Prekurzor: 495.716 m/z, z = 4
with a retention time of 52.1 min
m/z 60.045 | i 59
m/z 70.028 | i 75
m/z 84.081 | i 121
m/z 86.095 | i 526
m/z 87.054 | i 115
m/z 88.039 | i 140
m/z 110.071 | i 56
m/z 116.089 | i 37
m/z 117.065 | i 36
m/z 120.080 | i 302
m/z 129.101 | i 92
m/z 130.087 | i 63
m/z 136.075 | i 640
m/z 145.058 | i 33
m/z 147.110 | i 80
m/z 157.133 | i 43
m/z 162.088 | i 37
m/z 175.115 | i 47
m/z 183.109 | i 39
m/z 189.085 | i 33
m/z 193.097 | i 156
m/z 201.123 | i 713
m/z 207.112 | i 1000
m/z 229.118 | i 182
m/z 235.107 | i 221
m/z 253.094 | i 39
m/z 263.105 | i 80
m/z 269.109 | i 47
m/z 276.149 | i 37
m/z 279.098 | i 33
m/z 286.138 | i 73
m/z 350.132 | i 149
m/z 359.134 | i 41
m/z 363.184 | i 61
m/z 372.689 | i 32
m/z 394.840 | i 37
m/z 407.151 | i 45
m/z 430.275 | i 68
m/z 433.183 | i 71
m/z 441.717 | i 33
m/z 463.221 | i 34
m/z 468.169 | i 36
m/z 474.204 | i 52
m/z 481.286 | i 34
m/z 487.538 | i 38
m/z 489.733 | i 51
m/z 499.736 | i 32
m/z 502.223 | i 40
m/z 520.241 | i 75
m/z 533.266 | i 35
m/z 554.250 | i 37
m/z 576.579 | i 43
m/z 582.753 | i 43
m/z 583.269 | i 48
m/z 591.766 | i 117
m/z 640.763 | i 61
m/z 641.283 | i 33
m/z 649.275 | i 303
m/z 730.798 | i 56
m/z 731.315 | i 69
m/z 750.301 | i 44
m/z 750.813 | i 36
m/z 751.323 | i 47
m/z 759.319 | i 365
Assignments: y1 +K (147.110), y2 +E (276.149), y3 +S (363.184), y6++ +HIM (372.689), y10++ (591.766), y10+++ (394.840), y11++ +D (649.275), y11+++ (433.183), y12++ +Y (730.798), y12+++ (487.538), y13++ +G (759.319), b2 +SF (235.107), b3 +D (350.132), b4 +I (463.221), b5 +G (520.241), y1-H2O (129.101), y1-NH3 (130.087), y8-H2O++ (489.733), y9-H2O++ (554.250), y10-H2O++ (582.753), y11-NH3++ (640.763), y13-H2O++ (750.301), y13-NH3++ (750.813), b5-H2O (502.223), a1 (60.045), a2 (207.112), internal DI-CO (201.123), internal DI (229.118), internal YD (279.098), internal DIG (286.138), immonium K-NH3 (84.081), immonium L/I (86.095), immonium D (88.039), immonium H (110.071), immonium F (120.080), immonium Y (136.075)
Possible peptides:
- SFDIGYDGEDHHIMSEK [confident]
Mods: none
Calculated monoisotopic mass: 1978.8367 Da
Intensity explained: 81%
Bond coverage: 10 of 16
Order taken from the database: S1-F2, G8-H11, H12-M14

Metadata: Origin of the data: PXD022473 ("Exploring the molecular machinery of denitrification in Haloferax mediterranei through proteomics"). The sample comes from Haloferax mediterranei ATCC 33500. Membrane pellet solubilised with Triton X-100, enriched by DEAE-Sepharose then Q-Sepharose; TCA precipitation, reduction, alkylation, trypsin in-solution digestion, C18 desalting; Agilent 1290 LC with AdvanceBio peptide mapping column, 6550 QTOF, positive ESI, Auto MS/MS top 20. Conditions of this sample: strain: R-4 (ATCC 33500); material: membrane fraction (detergent micelles); genotype: wild type; treatment: anaerobic with 50 mM nitrate (denitrifying); time: 6 days anaerobic incubation; medium: 20% salt water with 0.5% yeast extract; extract: Triton X-100 solubilised membrane proteins; method: reversed-phase peptide LC, positive ESI QTOF, Auto MS/MS. Enzymatic digestion was performed using trypsin. The fragmentation method was CID.